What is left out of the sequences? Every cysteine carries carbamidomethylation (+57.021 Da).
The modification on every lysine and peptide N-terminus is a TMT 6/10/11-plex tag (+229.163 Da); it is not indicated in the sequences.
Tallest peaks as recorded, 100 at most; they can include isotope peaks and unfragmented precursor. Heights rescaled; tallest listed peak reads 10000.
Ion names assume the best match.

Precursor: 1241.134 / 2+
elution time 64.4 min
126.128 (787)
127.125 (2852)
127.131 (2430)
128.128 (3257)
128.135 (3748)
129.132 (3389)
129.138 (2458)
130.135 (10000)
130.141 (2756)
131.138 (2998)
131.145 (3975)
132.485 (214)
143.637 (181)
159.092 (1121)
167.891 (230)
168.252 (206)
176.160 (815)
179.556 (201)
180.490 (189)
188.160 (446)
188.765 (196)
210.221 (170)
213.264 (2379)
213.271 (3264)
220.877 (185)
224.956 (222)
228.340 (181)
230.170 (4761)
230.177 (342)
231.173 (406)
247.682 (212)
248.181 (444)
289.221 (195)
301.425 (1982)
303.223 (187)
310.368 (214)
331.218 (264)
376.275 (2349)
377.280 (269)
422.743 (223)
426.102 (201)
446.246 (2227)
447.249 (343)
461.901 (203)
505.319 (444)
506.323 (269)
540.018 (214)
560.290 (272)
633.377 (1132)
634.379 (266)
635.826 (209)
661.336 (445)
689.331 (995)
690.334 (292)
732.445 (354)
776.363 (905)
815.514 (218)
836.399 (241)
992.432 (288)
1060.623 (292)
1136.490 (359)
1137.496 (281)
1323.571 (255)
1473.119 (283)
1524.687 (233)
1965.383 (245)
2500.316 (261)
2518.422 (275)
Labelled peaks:
376.28 y1
505.32 y2
633.38 y3
732.45 y4
1060.62 y7
331.22 b1
446.25 b2
560.29 b3
689.33 b4
776.36 b5
992.43 b7
1136.49 b9
303.22 a1
661.34 a4
159.09 immonium W
230.17 whole tag
126.13 tag reporter
127.13 tag reporter
127.13 tag reporter
128.13 tag reporter
128.14 tag reporter
129.13 tag reporter
129.14 tag reporter
130.14 tag reporter
130.14 tag reporter
131.14 tag reporter
131.15 tag reporter
231.17 whole tag 13C
377.28 y1 13C
447.25 b2 13C
506.32 y2 13C
634.38 y3 13C
690.33 b4 13C
1137.50 b9 13C
Suggested sequence: TDNESSEGSWVTLNVQEK
Match probability: 99%
Modified residues: only the fixed ones
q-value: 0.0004
Order not fixed by the main ion series: S6-E7, G8-S9, W10-V11, T12-N14

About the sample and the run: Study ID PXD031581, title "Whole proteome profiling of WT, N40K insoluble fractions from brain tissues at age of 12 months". The sample derives from Mus musculus. Experimental condition: run type: fraction series; material: hippocampus; time: 12 months of age; extract: RIPA-insoluble fraction (8 M urea, 2% SDS); tmt mix: wild type and N40K transgenic; fraction: 34. Enzyme: trypsin. These are HCD spectra acquired on Q Exactive HF.